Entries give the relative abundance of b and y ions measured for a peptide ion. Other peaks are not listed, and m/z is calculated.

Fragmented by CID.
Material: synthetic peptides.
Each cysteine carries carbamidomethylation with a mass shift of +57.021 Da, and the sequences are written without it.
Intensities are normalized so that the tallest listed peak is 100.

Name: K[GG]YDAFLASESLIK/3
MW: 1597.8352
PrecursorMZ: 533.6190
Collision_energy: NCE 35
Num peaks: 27
260.197 8 y2
261.121 2 b3++
338.697 6 y6++
370.174 8 b5++
373.281 3 y3
374.216 48 y7++
406.208 3 b2
426.716 72 b6++
430.758 22 y8++
460.313 13 y4
462.235 100 b7++
504.292 4 y9++
505.751 25 b8++
521.235 11 b3
570.272 8 b9++
589.356 26 y5
592.273 17 b4
613.788 6 b10++
670.330 18 b11++
676.388 94 y6
678.856 6 y12++
726.872 36 b12++
739.341 87 b5
747.425 87 y7
852.425 39 b6
860.509 6 y8
923.462 5 b7

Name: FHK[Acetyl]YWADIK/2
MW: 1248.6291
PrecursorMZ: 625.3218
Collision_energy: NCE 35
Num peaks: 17
223.634 1 y4++
260.197 44 y2
285.135 53 b2
375.224 6 y3
446.261 7 y4
455.240 42 b3
495.727 2 b7++
551.788 41 y8++
618.303 8 b4
632.340 7 y5
795.404 44 y6
804.383 11 b5
875.420 10 b6
965.509 97 y7
990.447 100 b7
1102.568 1 y8
1103.531 20 b8

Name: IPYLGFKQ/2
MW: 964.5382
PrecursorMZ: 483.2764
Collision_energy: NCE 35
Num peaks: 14
147.076 4 y1
211.144 6 b2
275.171 4 y2
374.207 12 b3
378.208 5 y6++
422.240 2 y3
426.734 100 y7++
487.292 2 b4
544.313 1 b5
592.345 15 y5
691.381 4 b6
755.409 21 y6
819.476 18 b7
852.461 15 y7

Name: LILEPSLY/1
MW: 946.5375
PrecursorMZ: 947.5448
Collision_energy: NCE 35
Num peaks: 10
295.165 4 y2
340.259 3 b3
382.197 1 y3
469.302 7 b4
479.250 100 y4
566.355 1 b5
608.293 13 y5
653.387 16 b6
721.377 13 y6
766.471 60 b7

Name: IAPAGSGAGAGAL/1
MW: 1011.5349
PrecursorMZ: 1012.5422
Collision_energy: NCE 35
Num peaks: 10
516.278 2 y7
603.310 1 y8
625.330 3 b8
660.331 5 y9
682.352 2 b9
753.389 10 b10
810.410 12 b11
828.421 100 y11
881.448 25 b12
899.458 2 y12